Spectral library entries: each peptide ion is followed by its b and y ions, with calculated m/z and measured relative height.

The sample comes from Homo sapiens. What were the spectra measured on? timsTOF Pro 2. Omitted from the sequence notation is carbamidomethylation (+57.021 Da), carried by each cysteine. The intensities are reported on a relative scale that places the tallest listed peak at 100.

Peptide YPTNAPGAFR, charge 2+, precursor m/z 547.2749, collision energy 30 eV
```
(261.123,16%) "b2"
(476.214,13%) "b4"
(547.299,100%) "y5"
(618.336,37%) "y6"
(732.379,44%) "y7"
(833.426,55%) "y8"
(930.479,49%) "y9"
```

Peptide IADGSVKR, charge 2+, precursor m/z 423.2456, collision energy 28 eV
```
(303.214,30%) "y2"
(402.282,16%) "y3"
(489.314,11%) "y4"
(543.277,27%) "b6"
(546.336,100%) "y5"
(661.363,28%) "y6"
(732.400,13%) "y7"
```

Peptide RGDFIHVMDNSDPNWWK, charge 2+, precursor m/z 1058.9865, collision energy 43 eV
```
(333.192,35%) "y2"
(476.225,8%) "b4"
(519.271,8%) "y3"
(726.368,9%) "b6"
(730.367,100%) "y5"
(825.437,63%) "b7"
(845.394,8%) "y6"
(1046.469,40%) "y8"
(1071.504,18%) "b9"
(1185.547,17%) "b10"
(1387.606,44%) "b12"
(1391.605,51%) "y11"
```

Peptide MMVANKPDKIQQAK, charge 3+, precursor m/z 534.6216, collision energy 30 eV
```
(218.150,15%) "y2"
(263.088,30%) "b2"
(346.208,17%) "y3"
(358.227,12%) "y6^2"
(362.157,41%) "b3"
(444.209,41%) "b8^2"
(464.267,45%) "y8^2"
(474.267,20%) "y4"
(528.314,28%) "y9^2"
(547.237,28%) "b5"
(585.336,28%) "y10^2"
(587.351,16%) "y5"
(620.854,81%) "y11^2"
(670.388,59%) "y12^2"
(715.446,12%) "y6"
(735.909,36%) "y13^2"
(830.473,12%) "y7"
(927.526,100%) "y8"
(1055.621,20%) "y9"
(1169.664,11%) "y10"
(1240.701,24%) "y11"
```

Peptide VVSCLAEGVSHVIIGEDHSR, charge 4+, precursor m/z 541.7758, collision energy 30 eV
```
(399.210,61%) "y3"
(513.272,87%) "y9^2"
(700.301,100%) "y6"
(813.385,34%) "y7"
(1025.537,18%) "y9"
(1249.628,18%) "y11"
```

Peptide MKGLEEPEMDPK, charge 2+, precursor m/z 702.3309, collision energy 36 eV
```
(244.166,100%) "y2"
(260.143,4%) "b2"
(317.164,27%) "b3"
(359.193,20%) "y3"
(430.248,46%) "b4"
(490.233,4%) "y4"
(559.291,22%) "b5"
(619.276,20%) "y5"
(688.333,40%) "b6"
(716.328,42%) "y6"
(845.371,14%) "y7"
(914.429,11%) "b8"
(974.414,25%) "y8"
(1045.469,19%) "b9"
(1087.498,22%) "y9"
(1144.519,36%) "y10"
(1160.496,47%) "b10"
(1272.614,13%) "y11"
```

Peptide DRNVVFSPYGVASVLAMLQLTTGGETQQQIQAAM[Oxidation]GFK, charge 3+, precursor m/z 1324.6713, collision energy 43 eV
```
(351.203,75%) "y3"
(485.247,90%) "b4"
(498.238,100%) "y4"
(569.275,38%) "y5"
(569.290,38%) "y10^2"
(640.312,32%) "y6"
(748.364,41%) "y13^2"
(768.371,35%) "y7"
(802.925,16%) "b15^2"
(818.416,41%) "b7"
(881.455,32%) "y8"
(906.433,43%) "y17^2"
(1009.514,38%) "y9"
(1024.535,16%) "b19^2"
(1083.547,44%) "y20^2"
(1137.572,15%) "y10"
(1182.125,31%) "b22^2"
(1184.585,31%) "y22^2"
(1210.636,38%) "b23^2"
(1234.621,50%) "b11"
(1239.146,32%) "b24^2"
(1303.668,40%) "b25^2"
(1305.659,34%) "b12"
(1334.178,60%) "y25^2"
(1354.192,35%) "b26^2"
(1366.678,18%) "y12"
(1369.696,81%) "y26^2"
(1418.221,97%) "b27^2"
(1419.230,34%) "y27^2"
(1447.741,72%) "y28^2"
(1546.280,38%) "b29^2"
(1552.742,49%) "y14"
(1602.822,60%) "b30^2"
(1694.849,57%) "y32^2"
```

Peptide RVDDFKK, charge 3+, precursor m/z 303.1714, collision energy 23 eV
```
(256.177,6%) "b2"
(371.204,34%) "b3"
(422.276,6%) "y3"
(486.231,100%) "b4"
(633.299,21%) "b5"
```

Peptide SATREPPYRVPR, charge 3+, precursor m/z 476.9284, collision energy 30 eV
```
(272.172,29%) "y2"
(321.664,49%) "b6^2"
(371.240,32%) "y3"
(394.232,17%) "y6^2"
(416.225,54%) "b4"
(442.759,100%) "y7^2"
(507.280,61%) "y8^2"
(529.773,41%) "b9^2"
(545.268,86%) "b5"
(579.307,8%) "b10^2"
(627.833,24%) "b11^2"
(642.321,32%) "b6"
(671.373,8%) "y11^2"
(690.405,15%) "y5"
(787.457,19%) "y6"
(884.510,13%) "y7"
(1013.553,16%) "y8"
```

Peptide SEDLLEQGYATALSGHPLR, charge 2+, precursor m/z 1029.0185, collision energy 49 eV
```
(332.109,100%) "b3"
(385.256,46%) "y3"
(445.193,63%) "b4"
(522.315,19%) "y4"
(558.277,9%) "b5"
(579.336,23%) "y5"
(666.368,39%) "y6"
(687.320,71%) "b6"
(779.452,23%) "y7"
(850.489,9%) "y8"
(951.537,10%) "y9"
(1022.574,63%) "y10"
(1207.548,12%) "b11"
(1242.659,39%) "y12"
(1370.718,34%) "y13"
(1499.760,11%) "y14"
(1612.844,25%) "y15"
(1672.781,18%) "b16"
```

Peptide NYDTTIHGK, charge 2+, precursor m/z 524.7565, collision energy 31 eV
```
(278.114,100%) "b2"
(341.193,92%) "y3"
(393.140,61%) "b3"
(555.325,98%) "y5"
(656.373,36%) "y6"
(934.463,66%) "y8"
```

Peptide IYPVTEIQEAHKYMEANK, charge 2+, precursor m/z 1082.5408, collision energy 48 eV
```
(332.193,47%) "y3"
(592.276,98%) "y5"
(703.366,100%) "b6"
(755.339,26%) "y6"
(1073.551,45%) "b9"
(1348.631,45%) "y11"
```

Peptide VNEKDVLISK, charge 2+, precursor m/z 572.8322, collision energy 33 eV
```
(234.145,100%) "y2"
(343.161,41%) "b3"
(347.229,33%) "y3"
(460.313,79%) "y4"
(471.256,89%) "b4"
(559.381,47%) "y5"
(586.283,85%) "b5"
(674.408,84%) "y6"
(685.352,95%) "b6"
(798.436,34%) "b7"
(802.503,41%) "y7"
(911.520,30%) "b8"
(931.546,34%) "y8"
(998.552,71%) "b9"
(1045.589,15%) "y9"
```

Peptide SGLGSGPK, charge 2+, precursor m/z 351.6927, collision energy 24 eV
```
(244.166,96%) "y2"
(301.187,100%) "y3"
(388.219,50%) "y4"
(445.241,54%) "y5"
(558.325,59%) "y6"
(615.346,96%) "y7"
```